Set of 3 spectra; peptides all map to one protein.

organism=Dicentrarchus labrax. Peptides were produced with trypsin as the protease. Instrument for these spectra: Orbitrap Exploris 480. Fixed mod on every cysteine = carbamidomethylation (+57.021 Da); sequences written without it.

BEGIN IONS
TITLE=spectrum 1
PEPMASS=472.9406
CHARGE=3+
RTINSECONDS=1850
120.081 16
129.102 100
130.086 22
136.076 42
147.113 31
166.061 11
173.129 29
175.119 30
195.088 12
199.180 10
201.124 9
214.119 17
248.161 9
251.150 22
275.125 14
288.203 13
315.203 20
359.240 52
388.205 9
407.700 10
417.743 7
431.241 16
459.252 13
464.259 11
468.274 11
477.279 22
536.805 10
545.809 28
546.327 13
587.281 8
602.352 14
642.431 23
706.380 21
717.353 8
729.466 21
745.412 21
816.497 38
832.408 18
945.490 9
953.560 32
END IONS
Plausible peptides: {"GGVIHHSSGLLAIR": 0.99}
Peak assignments:
y1	175.12
b3	214.12
int IH	251.15
int HH	275.13
y2	288.20
y3	359.24
b9-H2O++	407.70
b5	464.26
y9-H2O++	468.27
y9++	477.28
y10-H2O++	536.81
y10++	545.81
y11++	602.35
y6	642.43
y7	729.47
y8	816.50
b9	832.41
b10	945.49
y9	953.56

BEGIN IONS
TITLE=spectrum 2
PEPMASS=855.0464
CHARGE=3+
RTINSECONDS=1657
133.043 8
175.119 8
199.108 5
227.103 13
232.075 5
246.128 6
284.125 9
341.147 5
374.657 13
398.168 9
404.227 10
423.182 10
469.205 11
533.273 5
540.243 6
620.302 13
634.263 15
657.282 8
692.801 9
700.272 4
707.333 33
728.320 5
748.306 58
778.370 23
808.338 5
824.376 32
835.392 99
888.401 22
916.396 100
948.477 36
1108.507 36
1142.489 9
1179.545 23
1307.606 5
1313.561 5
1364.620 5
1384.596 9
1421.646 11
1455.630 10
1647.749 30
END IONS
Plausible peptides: {"TRTCDNPAPEGGGAACLGASSETQR": 0.99}
Peak assignments:
Imm-C(cam)	133.04
y1	175.12
int PE-CO	199.11
int PE	227.10
int AC	232.08
int PEG	284.13
int PEGG	341.15
b6++	374.66
int DNPA	398.17
y3	404.23
b7++	423.18
int PEGGGA	469.21
y4	533.27
y5	620.30
b5	634.26
b13++	657.28
b14++	692.80
y6	707.33
b15++	728.32
b6	748.31
y7	778.37
b16++	808.34
y17++	824.38
y8	835.39
a8	888.40
b8	916.40
y9	948.48
y10	1108.51
b10	1142.49
y11	1179.55
y13	1307.61
b13	1313.56
y14	1364.62
b14	1384.60
y15	1421.65
b15	1455.63
y17	1647.75

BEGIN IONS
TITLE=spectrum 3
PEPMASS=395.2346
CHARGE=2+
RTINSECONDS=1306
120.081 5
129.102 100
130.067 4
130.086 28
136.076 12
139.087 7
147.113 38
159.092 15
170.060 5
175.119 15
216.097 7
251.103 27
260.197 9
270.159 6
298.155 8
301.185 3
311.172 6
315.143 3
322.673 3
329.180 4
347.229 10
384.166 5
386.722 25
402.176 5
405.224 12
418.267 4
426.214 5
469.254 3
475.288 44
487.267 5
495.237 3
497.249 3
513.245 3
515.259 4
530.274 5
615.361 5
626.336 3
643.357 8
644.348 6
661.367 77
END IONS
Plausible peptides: {"KWGASLK": 0.99}
Peak assignments:
y1-H2O	129.10
y1-NH3	130.09
y1	147.11
Imm-W	159.09
int GAS	216.10
y2	260.20
b2-NH3	298.16
int WGA	315.14
y6-NH3++	322.67
int GASL	329.18
y3	347.23
precursor-NH3++	386.72
int WGAS	402.18
y4	418.27
b4-NH3	426.21
y5	475.29
b5-NH3	513.25
b5	530.27
a6	615.36
b6-NH3	626.34
b6	643.36
y6	661.37

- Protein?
  MACPF domain-containing protein (A0A8C4EN75).

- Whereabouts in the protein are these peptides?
  GGVIHHSSGLLAIR (384-397), KWGASLK (404-410), TRTCDNPAPEGGGAACLGASSETQR (519-543).

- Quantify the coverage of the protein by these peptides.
  Residues covered: 46; residues in the protein: 544; coverage: 8%.